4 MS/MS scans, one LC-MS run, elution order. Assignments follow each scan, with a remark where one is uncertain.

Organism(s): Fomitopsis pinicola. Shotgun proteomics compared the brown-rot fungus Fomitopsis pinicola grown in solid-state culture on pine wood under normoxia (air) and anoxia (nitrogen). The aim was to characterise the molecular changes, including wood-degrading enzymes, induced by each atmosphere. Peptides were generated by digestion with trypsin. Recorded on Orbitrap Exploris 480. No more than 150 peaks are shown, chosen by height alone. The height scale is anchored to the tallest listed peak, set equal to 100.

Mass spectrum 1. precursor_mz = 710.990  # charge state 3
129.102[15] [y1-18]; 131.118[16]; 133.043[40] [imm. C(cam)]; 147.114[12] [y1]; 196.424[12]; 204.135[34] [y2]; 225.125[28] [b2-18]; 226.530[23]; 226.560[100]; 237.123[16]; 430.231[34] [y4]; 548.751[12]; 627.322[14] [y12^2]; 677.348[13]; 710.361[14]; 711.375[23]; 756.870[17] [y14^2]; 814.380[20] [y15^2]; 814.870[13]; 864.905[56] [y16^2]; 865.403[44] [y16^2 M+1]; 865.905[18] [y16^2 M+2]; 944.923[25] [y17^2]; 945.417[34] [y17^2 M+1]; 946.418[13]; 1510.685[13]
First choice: [+42.0106]-SLC[+57.0215]TDC[+57.0215]VSGVRHEGTPEGK
Confidence: strong, 90%
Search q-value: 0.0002 | Residues whose order the peaks leave open: S1-L2, C6-V7, S8-T15, P16-E17

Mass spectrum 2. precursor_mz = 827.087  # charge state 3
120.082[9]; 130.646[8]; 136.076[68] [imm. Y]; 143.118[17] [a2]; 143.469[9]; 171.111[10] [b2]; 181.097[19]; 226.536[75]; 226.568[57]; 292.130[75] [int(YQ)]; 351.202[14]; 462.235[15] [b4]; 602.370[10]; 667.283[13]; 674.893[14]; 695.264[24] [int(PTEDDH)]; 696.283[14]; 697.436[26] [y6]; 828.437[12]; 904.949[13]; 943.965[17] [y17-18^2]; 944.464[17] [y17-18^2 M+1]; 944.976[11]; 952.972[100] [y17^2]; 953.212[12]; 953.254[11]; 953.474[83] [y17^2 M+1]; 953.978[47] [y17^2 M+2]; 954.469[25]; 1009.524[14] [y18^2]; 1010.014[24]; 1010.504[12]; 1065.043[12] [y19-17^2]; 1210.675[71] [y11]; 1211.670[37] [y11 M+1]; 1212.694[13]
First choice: AVYQIPTEDDHPTESVPLALQR
Confidence: weak, 60%

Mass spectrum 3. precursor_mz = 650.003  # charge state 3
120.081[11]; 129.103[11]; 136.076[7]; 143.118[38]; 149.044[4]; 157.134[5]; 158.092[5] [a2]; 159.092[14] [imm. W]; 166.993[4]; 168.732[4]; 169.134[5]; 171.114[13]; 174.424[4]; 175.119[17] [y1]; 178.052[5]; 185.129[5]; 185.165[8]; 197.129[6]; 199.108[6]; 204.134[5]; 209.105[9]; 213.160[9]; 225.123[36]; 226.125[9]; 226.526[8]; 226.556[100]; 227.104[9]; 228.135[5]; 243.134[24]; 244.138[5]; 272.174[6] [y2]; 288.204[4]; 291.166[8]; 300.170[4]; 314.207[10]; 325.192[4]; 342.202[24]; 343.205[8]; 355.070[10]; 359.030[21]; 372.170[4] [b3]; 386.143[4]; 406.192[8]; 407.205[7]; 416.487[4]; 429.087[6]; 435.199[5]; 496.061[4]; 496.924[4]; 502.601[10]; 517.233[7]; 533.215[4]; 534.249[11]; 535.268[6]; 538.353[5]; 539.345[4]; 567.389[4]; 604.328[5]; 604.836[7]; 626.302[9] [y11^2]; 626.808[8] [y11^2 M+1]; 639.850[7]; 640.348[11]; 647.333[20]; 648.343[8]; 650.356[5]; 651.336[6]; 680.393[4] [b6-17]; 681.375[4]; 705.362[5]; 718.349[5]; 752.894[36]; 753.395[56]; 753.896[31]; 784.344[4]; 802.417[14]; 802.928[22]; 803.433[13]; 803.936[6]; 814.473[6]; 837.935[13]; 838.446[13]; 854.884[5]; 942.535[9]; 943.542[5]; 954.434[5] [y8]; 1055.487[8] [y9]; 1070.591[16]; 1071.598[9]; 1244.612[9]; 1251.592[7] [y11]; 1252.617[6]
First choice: NAWIVLPVTGETEHEPR
Confidence: strong, 90%
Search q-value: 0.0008 | Residues whose order the peaks leave open: N1-W3, I4-L6, P7-V8, G10-E15

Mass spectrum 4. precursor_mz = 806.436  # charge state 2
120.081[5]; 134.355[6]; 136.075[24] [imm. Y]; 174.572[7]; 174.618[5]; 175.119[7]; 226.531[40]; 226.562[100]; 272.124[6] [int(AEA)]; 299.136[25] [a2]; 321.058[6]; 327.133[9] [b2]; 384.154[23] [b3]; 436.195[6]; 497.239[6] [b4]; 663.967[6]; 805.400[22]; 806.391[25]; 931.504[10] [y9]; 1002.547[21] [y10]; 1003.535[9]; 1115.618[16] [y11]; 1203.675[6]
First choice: YYGILAEADLGSVLK
Confidence: strong, 90%
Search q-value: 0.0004 | Residues whose order the peaks leave open: E7-K15